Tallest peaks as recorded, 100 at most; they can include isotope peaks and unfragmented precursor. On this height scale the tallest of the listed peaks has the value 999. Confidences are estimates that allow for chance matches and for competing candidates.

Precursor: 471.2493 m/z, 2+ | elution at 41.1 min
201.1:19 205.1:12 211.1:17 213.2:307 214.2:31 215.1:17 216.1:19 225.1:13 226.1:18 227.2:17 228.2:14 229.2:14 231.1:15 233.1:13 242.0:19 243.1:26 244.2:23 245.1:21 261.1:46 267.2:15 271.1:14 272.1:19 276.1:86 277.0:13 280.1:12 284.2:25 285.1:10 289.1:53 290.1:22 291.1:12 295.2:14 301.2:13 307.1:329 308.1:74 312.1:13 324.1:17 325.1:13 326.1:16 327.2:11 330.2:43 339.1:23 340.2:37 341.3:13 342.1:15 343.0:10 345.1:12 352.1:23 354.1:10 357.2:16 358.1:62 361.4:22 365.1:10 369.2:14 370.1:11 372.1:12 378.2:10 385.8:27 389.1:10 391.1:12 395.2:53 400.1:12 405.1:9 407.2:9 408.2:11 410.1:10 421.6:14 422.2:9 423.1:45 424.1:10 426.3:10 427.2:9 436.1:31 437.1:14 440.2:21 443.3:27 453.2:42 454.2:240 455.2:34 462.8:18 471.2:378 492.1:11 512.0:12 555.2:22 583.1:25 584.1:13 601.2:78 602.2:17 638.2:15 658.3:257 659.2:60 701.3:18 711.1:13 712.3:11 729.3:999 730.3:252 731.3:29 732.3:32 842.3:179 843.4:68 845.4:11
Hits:
1. VLAGFFC(+57.02)K, probability 99%
Modifications: carbamidomethylation on C7
Formula: C45H68N10O10S
Monoisotopic mass: 940.4841 Da
Intensity explained: 59%
Backbone bonds with an ion: 6 of 7
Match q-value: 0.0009
From protein: Uncharacterized protein YqjN (yqjN, P54551)
Location: 222-229
Protein's organism: Bacillus subtilis
Fragment annotation: {"213.2": "b2+", "284.2": "b3+", "289.1": "y2-H2O+", "307.1": "y2+", "436.1": "y3-H2O+", "454.2": "y3+", "455.2": "y3+ 13C", "601.2": "y4+", "602.2": "y4+ 13C", "658.3": "y5+", "659.2": "y5+ 13C", "729.3": "y6+", "730.3": "y6+ 13C", "842.3": "y7+", "843.4": "y7+ 13C"}

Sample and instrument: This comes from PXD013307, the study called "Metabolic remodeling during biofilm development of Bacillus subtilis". In terms of species, the sample is from Bacillus subtilis subsp. subtilis NCIB 3610 = ATCC 6051 = DSM 10. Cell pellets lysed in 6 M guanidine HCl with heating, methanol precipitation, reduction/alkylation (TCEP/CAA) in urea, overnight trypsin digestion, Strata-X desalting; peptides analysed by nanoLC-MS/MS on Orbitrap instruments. Conditions of this sample: strain: NCIB 3610; material: pellicle biofilm cells; time: 32 h. The peptides result from digestion with trypsin. How were the ions fragmented? By HCD. Expect fragment mass errors of up to 0.5 m/z.